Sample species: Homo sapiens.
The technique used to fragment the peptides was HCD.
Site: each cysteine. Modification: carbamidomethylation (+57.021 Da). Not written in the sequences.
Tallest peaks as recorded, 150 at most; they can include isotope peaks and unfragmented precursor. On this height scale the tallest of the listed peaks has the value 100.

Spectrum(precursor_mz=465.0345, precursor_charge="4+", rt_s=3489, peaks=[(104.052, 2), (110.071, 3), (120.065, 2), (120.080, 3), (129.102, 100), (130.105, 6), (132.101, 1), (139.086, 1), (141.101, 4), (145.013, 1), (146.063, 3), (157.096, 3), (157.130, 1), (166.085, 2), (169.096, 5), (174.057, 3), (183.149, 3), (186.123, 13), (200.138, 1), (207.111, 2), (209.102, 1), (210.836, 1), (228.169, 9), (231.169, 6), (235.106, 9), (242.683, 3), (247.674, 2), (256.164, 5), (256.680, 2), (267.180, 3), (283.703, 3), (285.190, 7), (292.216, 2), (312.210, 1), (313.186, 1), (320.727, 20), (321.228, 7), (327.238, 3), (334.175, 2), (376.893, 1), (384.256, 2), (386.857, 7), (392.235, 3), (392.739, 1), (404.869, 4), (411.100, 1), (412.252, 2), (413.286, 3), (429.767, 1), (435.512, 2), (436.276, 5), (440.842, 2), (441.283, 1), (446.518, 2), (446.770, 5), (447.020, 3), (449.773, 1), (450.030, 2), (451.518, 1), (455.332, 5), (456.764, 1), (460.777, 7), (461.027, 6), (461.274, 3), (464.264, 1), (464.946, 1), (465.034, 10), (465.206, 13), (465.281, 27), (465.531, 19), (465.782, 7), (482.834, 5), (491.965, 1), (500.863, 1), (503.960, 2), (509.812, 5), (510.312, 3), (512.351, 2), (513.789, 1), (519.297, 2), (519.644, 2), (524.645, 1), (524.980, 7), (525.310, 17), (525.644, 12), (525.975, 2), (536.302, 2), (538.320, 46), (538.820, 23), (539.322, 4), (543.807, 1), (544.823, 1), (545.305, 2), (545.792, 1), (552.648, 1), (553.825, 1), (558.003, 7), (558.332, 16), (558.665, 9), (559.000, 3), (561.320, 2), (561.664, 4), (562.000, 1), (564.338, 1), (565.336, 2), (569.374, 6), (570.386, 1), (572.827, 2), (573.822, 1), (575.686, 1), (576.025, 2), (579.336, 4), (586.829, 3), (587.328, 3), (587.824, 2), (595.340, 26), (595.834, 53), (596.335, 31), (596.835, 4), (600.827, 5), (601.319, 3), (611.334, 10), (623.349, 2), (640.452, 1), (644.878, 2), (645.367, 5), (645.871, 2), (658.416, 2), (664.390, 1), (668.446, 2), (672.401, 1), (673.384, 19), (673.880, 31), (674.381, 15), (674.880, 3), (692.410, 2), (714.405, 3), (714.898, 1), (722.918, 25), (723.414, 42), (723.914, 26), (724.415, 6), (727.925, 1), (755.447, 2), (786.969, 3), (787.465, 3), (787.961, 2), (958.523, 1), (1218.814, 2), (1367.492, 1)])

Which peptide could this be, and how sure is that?
GKVKVGVNGFGRIGRLVT - near certain

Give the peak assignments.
{"120.065": "y1+", "120.080": "immonium F", "169.096": "b2-NH3+", "186.123": "b2+", "247.674": "b5-H2O++", "256.164": "int(VGV)", "256.680": "b5++", "267.180": "b3-H2O+", "285.190": "b3+", "327.238": "int(VKV)", "384.256": "int(VKVG)", "413.286": "b4+", "436.276": "y8++", "455.332": "int(KVKV)", "460.777": "precursor-NH3++++", "461.027": "precursor-NH3++++ isotope", "461.274": "precursor-NH3++++ 2nd isotope", "465.034": "precursor++++", "509.812": "y9++", "510.312": "y9++ isotope", "512.351": "b5+", "513.789": "b11-NH3++", "524.980": "y15+++", "538.320": "y10++", "538.820": "y10++ isotope", "539.322": "y10++ 2nd isotope", "558.003": "y16+++", "569.374": "b6+", "586.829": "y11-NH3++", "587.328": "y11-NH3++ isotope", "587.824": "y11-NH3++ 2nd isotope", "595.340": "y11++", "640.452": "a7+", "644.878": "y12++", "658.416": "y6+", "668.446": "b7+", "673.384": "y13++", "673.880": "y13++ isotope", "674.381": "y13++ 2nd isotope", "674.880": "y13++ 3rd isotope", "714.405": "y14-NH3++", "722.918": "y14++", "723.414": "y14++ isotope", "723.914": "y14++ 2nd isotope", "724.415": "y14++ 3rd isotope", "786.969": "y15++", "787.465": "y15++ isotope", "787.961": "y15++ 2nd isotope"}

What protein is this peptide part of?
Glyceraldehyde-3-phosphate dehydrogenase (GAPDH, P04406), residues 2 to 19.

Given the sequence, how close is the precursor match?
The deviation from the calculated m/z of 465.0350 is -1.0 ppm.